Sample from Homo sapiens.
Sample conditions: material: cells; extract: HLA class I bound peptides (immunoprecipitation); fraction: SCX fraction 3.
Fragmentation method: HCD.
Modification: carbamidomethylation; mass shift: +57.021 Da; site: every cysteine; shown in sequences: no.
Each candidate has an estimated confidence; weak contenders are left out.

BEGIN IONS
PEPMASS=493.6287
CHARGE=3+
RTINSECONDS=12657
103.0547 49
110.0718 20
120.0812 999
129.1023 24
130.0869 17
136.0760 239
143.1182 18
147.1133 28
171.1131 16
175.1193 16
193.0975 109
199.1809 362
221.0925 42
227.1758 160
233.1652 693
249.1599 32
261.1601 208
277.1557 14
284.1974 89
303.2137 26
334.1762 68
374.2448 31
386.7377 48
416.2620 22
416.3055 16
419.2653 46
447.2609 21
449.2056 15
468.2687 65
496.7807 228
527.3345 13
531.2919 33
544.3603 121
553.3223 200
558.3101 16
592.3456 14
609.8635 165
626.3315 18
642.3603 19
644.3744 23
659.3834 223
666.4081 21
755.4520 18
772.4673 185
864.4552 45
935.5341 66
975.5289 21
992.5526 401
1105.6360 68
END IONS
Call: FILLGYLDQLRK
ID confidence: 99%
Alternatives: none found
Theoretical neutral mass: 1477.8657 Da
Mass error: -1.0 ppm
Explained intensity: 94%
Protein match: DnaJ homolog subfamily C member 16 (DNAJC16, Q9Y2G8)
Location: 476-487
Species: Homo sapiens
Interpreted peaks:
- 120.0812: imm. F
- 129.1023: y1-H2O
- 130.0869: y1-NH3
- 136.0760: imm. Y
- 143.1182: int(LG-CO)
- 147.1133: y1
- 171.1131: int(LG)
- 193.0975: int(GY-CO)
- 199.1809: int(IL-CO)
- 221.0925: int(GY)
- 227.1758: int(IL)
- 233.1652: a2
- 249.1599: int(YL-CO)
- 261.1601: b2
- 277.1557: int(YL)
- 284.1974: int(LLG)
- 303.2137: y2
- 334.1762: int(LGY)
- 374.2448: b3
- 386.7377: y6(2+)
- 447.2609: int(LLGY)
- 449.2056: int(GYLD)
- 468.2687: y7(2+)
- 496.7807: y8(2+)
- 527.3345: y4-NH3
- 544.3603: y4
- 553.3223: y9(2+)
- 609.8635: y10(2+)
- 642.3603: y5-NH3
- 659.3834: y5
- 666.4081: y11(2+)
- 772.4673: y6
- 935.5341: b8
- 975.5289: y8-NH3
- 992.5526: y8
- 1105.6360: y9